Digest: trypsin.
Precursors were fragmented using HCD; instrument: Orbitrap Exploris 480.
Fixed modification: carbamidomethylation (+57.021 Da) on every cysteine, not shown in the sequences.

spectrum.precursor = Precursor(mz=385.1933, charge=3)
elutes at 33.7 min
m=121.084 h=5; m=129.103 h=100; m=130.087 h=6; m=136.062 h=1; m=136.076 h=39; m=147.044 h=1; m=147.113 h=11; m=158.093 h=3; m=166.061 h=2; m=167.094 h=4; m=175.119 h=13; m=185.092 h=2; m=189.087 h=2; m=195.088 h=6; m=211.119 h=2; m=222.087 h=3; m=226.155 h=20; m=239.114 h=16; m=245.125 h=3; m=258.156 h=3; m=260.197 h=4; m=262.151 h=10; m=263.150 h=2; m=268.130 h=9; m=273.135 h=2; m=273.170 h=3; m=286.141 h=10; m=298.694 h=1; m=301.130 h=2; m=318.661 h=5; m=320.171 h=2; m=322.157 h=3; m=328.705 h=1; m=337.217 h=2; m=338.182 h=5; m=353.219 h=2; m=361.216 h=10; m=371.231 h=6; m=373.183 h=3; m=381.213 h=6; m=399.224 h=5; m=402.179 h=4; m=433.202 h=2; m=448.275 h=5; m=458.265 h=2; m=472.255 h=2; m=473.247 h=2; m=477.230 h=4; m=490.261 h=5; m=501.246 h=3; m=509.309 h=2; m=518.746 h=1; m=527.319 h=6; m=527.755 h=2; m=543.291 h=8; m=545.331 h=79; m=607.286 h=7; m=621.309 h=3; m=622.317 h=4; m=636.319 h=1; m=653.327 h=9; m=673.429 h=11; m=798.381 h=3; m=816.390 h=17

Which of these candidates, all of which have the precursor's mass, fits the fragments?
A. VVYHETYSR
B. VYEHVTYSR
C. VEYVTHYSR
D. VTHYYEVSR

D
Matched ions (b and y): 3 for A, 3 for B, 3 for C and 10 for D.

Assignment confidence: almost certain, 99%
Matched peaks: 136.076: Imm-Y, 158.093: y1-NH3+, 175.119: y1+, 245.125: y2-NH3+, 262.151: y2+, 320.171: b3-H2O+, 338.182: b3+, 361.216: y3+, 402.179: internal THY, 472.255: y4-H2O+, 477.230: y7++, 490.261: y4+, 501.246: b4+, 518.746: y8-H2O++, 527.755: y8++, 653.327: y5+, 798.381: y6-H2O+, 816.390: y6+